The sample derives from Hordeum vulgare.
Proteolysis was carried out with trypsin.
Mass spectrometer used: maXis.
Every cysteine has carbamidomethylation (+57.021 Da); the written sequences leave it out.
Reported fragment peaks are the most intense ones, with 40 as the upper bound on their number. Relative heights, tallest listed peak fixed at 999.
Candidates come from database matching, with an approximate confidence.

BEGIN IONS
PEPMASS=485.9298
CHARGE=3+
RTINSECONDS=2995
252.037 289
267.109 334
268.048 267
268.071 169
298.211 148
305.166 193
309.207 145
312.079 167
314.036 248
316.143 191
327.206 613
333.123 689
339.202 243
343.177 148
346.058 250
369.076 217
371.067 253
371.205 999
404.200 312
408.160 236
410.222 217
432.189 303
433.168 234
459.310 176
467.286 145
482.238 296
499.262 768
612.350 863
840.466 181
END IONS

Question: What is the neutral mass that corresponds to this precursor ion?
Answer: 1454.768 Da, the result of (m/z minus 1.00728) times 3.

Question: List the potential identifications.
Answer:
#1 AM(+15.99)NVLADILQHSK - firm, 99%

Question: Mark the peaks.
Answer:
| m/z | ion |
|---|---|
| 327.21 | int NVL |
| 333.12 | b3 |
| 371.21 | y3 |
| 404.20 | a4 |
| 432.19 | b4 |
| 482.24 | y4-NH3 |
| 499.26 | y4 |
| 612.35 | y5 |
| 840.47 | y7 |

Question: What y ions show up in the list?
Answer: y3, y4, y5 and y7.

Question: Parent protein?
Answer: mitochondrial processing peptidase (LOC123449334, A0A8I7B7H8), residues 192 to 204; the same sequence is also encoded elsewhere (other genes: 1).

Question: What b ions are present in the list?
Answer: b3 and b4.

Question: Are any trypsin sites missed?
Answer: There are none.